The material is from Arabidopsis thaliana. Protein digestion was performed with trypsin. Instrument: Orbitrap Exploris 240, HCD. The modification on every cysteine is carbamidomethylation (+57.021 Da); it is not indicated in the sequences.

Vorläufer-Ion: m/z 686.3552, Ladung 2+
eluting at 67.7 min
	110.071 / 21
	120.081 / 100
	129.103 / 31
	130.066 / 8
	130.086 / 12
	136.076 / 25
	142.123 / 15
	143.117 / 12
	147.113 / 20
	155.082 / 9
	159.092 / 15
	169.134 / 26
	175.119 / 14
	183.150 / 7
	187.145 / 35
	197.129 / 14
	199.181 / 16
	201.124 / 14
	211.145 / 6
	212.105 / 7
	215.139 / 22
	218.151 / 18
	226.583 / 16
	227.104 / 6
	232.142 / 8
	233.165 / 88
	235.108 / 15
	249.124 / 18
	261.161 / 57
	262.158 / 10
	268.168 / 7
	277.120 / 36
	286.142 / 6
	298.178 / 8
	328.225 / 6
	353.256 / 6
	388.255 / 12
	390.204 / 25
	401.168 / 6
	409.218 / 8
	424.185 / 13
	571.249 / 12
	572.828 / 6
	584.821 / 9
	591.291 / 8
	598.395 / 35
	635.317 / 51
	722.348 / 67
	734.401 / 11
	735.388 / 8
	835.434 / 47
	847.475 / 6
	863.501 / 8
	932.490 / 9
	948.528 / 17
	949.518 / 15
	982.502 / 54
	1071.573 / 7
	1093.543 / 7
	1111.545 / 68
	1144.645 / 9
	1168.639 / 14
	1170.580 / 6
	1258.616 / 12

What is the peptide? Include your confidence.
IFEFLSPEFSR
Probability: 99%

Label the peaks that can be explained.
immonium F 120.08; y1 175.12; internal LS 201.12; internal PE 227.10; a2 233.17; internal FS 235.11; internal FE-CO 249.12; b2 261.16; internal FE 277.12; internal LSP 298.18; b3 390.20; y3 409.22; internal FEF 424.19; y5 635.32; y6 722.35; y7 835.43; y8 982.50; y9-H2O 1093.54; y9 1111.55; y10 1258.62

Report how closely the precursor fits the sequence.
Taking 686.3508 as the calculated m/z, the error equals +6.4 ppm.

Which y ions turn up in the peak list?
y1, y3, y5, y6, y7, y8, y9 and y10.

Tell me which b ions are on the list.
b2 and b3.